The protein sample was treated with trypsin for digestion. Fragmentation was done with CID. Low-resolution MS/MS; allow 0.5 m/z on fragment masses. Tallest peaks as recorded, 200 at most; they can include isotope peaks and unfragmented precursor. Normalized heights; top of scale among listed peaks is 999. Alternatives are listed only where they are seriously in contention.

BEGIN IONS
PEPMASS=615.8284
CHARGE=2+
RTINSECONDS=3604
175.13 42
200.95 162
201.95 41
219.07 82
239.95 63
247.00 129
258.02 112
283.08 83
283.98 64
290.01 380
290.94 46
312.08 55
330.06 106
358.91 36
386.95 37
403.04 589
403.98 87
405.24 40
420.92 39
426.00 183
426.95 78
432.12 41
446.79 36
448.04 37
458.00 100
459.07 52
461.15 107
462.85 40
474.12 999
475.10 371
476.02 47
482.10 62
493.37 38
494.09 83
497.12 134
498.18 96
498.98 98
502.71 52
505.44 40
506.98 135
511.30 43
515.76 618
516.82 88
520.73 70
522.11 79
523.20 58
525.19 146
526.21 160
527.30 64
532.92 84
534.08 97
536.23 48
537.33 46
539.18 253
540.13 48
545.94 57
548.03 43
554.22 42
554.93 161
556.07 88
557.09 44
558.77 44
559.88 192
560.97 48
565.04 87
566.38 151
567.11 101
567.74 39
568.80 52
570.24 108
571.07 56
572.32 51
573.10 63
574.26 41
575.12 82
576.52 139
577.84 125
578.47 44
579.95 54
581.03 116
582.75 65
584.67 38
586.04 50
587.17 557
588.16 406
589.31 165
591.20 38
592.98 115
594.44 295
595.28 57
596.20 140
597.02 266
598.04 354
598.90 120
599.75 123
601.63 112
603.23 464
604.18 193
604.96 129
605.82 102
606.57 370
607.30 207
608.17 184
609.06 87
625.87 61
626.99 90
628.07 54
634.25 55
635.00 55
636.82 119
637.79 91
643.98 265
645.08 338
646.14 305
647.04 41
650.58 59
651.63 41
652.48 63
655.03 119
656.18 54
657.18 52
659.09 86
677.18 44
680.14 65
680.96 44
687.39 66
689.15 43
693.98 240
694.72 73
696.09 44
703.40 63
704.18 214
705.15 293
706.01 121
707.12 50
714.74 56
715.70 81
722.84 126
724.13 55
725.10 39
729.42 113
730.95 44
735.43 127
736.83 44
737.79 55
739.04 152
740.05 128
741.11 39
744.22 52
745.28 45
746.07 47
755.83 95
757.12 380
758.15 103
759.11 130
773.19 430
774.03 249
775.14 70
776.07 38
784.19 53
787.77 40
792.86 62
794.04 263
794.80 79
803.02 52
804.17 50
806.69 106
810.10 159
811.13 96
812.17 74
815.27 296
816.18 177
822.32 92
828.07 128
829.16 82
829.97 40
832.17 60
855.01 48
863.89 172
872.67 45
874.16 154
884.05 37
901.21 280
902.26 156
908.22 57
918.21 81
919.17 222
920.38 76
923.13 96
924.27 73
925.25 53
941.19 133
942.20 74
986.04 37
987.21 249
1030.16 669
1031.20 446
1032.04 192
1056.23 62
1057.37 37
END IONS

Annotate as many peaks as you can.
b2 200.95
y2 290.01
b3 330.06
y3 403.04
y3+i 403.98
b4 458.00
y4 474.12
y4+i 475.10
y8^2 515.76
y5 587.17
prec-H2O^2 606.57
b5 643.98
b6 757.12
b6+i 758.15
y6 773.19
y6+i 774.03
b7-H2O 810.10
b7-H2O+i 811.13
b7 828.07
b7+i 829.16
y7 901.21
y7+i 902.26
b8 941.19
b8+i 942.20
y8 1030.16
y8+i 1031.20
b9 1056.23
b9+i 1057.37

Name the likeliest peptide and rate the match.
TVEQWLALDR
Confidence in the match: confident

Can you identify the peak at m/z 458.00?
m/z 458.00 is b4: the first 4 residues (TVEQ), charge 1+.